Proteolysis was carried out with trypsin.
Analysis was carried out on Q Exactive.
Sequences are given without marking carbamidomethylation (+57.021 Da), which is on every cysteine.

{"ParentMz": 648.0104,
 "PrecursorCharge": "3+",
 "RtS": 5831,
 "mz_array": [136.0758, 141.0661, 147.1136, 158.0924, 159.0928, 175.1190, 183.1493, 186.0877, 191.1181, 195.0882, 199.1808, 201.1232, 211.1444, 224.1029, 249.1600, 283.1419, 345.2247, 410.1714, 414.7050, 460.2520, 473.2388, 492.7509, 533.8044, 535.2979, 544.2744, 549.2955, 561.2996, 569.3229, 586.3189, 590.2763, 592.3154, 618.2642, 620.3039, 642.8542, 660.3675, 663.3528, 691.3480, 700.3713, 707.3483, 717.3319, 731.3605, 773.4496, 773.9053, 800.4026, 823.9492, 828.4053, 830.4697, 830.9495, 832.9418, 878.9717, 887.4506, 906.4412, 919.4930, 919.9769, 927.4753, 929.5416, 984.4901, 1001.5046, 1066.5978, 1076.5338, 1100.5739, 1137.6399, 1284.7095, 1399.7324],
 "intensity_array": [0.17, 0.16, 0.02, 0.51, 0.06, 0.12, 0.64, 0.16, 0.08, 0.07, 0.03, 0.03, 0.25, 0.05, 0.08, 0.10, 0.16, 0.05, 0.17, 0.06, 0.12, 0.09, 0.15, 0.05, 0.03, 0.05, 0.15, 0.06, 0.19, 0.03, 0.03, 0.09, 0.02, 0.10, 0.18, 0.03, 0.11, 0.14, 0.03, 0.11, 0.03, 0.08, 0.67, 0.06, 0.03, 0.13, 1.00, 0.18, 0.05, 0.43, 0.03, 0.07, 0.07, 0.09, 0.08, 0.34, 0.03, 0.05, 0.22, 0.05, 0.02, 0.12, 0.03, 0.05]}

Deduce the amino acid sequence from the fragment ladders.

The precursor, m/z 648.0104 with charge state 3+, has neutral mass 1941.009 Da.

y ions, from the C-terminus, starting at water plus a proton (19.018):
y1 175.1190: +156.1012 = R
y3 345.2247: +170.1057 = a gap consistent with A + V, or G + L/I
y4 460.2520: +115.0273 = D
y5 561.2996: +101.0476 = T
y6 660.3675: +99.0679 = V
y7 773.4496: +113.0821 = L/I
y8 830.4697: +57.0201 = G
y9 929.5416: +99.0719 = V
y10 1066.5978: +137.0562 = H
y11 1137.6399: +71.0421 = A
y12 1284.7095: +147.0696 = F
y13 1399.7324: +115.0229 = D
Intact peptide (MH+) less the final y ion: 542.28 = unidentified residues

With a proton (1.007) as the starting point, the b ladder from the N-terminus reads:
b2 186.0877: +185.0804 = a gap consistent with A + N, or G + Q
b3 283.1419: +97.0542 = P

Given the precursor mass, the b ion at 283.1419 and the y ion at 1399.7324 break bonds that are 260.15 apart: a gap consistent with F + L/I

So far the sequence reads <185.0804>P<260.15>DFAHVGLVTD<170.1057>R, with masses in place of the unread parts. L = Leu or Ile.

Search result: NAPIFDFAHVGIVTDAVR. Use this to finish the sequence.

The gap of 185.0804 is NA, calculated 185.080.
The gap of 260.15 is IF, calculated 260.152.
The gap of 170.1057 is AV, calculated 170.106.
Whole peptide: calculated 1941.011 Da, measured 1941.009.

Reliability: 99%
Fragment ions: 175.12 [y1], 345.22 [y3], 460.25 [y4], 561.30 [y5], 660.37 [y6], 773.45 [y7], 830.47 [y8], 929.54 [y9], 1066.60 [y10], 533.80 [y10 2+], 1137.64 [y11], 569.32 [y11 2+], 1284.71 [y12], 642.85 [y12 2+], 1399.73 [y13], 700.37 [y13 2+], 773.91 [y14 2+], 878.97 [y16 2+], 586.32 [y16 3+], 186.09 [b2], 283.14 [b3], 544.27 [y5-NH3], 158.09 [a2], 183.15 [internal PI-CO], 201.12 [internal VT], 211.14 [internal PI], 410.17 [internal FDF], 473.24 [internal PIFD], 620.30 [internal PIFDF], 691.35 [internal PIFDFA]